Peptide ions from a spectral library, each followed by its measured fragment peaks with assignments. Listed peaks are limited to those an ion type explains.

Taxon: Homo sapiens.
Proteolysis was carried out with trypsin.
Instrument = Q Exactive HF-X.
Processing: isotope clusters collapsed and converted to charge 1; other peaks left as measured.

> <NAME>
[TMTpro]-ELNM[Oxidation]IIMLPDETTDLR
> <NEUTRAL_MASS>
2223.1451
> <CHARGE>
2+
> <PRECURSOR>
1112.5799
(158.093,4.0) = y1-NH3
(175.119,25.8) = y1
(271.177,5.3) = y2-NH3
(288.203,100.0) = y2
(305.214,7.8) = tag ion
(406.263,8.3) = a1
(434.258,35.4) = b1
(547.343,13.0) = b2
(605.327,10.3) = y5
(633.391,6.5) = a3
(659.254,3.9) = internal PDETTD
(661.386,20.4) = b3
(734.369,31.9) = y6
(744.423,14.7) = b4-CH4SO
(808.421,12.0) = b4
(857.508,17.0) = b5-CH4SO
(921.506,9.0) = b5
(946.449,23.6) = y8
(970.592,14.6) = b6-CH4SO
(1034.590,7.6) = b6
(1059.532,7.7) = y9
(1101.633,9.8) = b7-CH4SO
(1165.631,5.1) = b7
(1190.574,13.1) = y10
(1214.717,5.4) = b8-CH4SO
(1303.659,12.4) = y11
(1416.743,7.3) = y12
(1499.777,6.0) = y13-CH4SO
(1613.823,7.5) = y14-CH4SO
(1726.906,7.7) = y15-CH4SO
Match confidence: 99%

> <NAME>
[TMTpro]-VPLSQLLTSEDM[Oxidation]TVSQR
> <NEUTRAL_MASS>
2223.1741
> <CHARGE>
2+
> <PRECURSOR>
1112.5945
(175.119,18.7) = y1
(305.215,30.9) = tag ion
(376.288,44.9) = a1
(390.211,5.4) = y3
(404.284,100.0) = b1
(489.278,6.4) = y4
(539.320,4.4) = internal PLSQL
(590.326,3.5) = y5
(614.423,4.9) = b3
(673.364,22.6) = y6-CH4SO
(737.363,6.3) = y6
(788.391,4.3) = y7-CH4SO
(829.511,4.7) = b5
(942.596,5.6) = b6
(1004.466,8.0) = y9-CH4SO
(1105.515,12.7) = y10-CH4SO
(1218.600,9.4) = y11-CH4SO
(1331.680,7.7) = y12-CH4SO
(1459.744,3.2) = y13-CH4SO
(1546.773,9.5) = y14-CH4SO
(1756.912,67.5) = y16-CH4SO
(1820.918,9.3) = y16
Match confidence: 99%

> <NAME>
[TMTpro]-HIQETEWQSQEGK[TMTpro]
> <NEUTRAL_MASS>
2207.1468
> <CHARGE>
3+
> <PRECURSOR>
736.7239
(159.092,74.6) = imm(W)
(198.087,8.2) = internal QS-H2O
(216.098,12.8) = internal QS
(258.109,8.1) = internal QE
(305.214,20.3) = tag ion
(315.145,10.8) = internal WQ
(414.278,19.9) = a1
(442.274,100.0) = b1
(451.320,27.0) = y1
(508.342,80.0) = y2
(527.363,12.5) = a2
(555.358,60.4) = b2
(619.374,11.6) = y3-H2O
(637.385,50.1) = y3
(655.422,13.2) = a3
(683.416,81.4) = b3
(748.416,15.2) = y4-NH3
(765.444,15.4) = y4
(784.464,14.4) = a4
(812.459,79.1) = b4
(852.477,40.7) = y5
(895.496,75.9) = b5-H2O
(913.507,44.8) = b5
(963.508,7.8) = y6-NH3
(1014.555,15.6) = a6
(1024.539,44.2) = b6-H2O
(1042.550,84.8) = b6
(1200.637,9.0) = a7
(1228.630,13.0) = b7
Match confidence: 99%